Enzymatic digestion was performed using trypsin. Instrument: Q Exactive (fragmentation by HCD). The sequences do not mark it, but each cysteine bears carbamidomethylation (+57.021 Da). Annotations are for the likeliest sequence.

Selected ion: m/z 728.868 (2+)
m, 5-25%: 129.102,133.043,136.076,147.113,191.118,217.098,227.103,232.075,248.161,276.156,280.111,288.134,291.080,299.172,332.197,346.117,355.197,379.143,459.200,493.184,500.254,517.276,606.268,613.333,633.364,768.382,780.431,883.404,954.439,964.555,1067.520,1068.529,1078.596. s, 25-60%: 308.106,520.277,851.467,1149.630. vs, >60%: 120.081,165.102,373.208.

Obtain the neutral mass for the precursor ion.
The value is 1455.721 Da, the product of (m/z − 1.00728) and 2.

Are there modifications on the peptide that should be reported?
No, nothing to report.

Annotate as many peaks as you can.
- 147.113: y1 +K
- 276.156: y2 +E
- 373.208: y3 +P
- 520.277: y4 +F
- 633.364: y5 +L
- 780.431: y6 +F
- 851.467: y7 +A
- 964.555: y8 +L
- 1078.596: y9 +N
- 1149.630: y10 +A
- 308.106: b2 +FC
- 379.143: b3 +A
- 493.184: b4 +N
- 606.268: b5 +L
- 129.102: y1-18
- 355.197: y3-18
- 280.111: a2
- 227.103: internal PE
- 232.075: internal CA
- 299.172: internal ANL
- 332.197: internal LAF
- 346.117: internal CAN
- 459.200: internal CANL
- 120.081: imm F
- 133.043: imm C(cam)

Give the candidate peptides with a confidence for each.
FCANLAFLFPEK
How sure: 99%
Further peaks fit a co-eluting peptide: SKIEQELSTVIADYDEITK [z=3] - y2 248.161, y6 768.382, y7 883.404, y8 954.439, y9 1067.520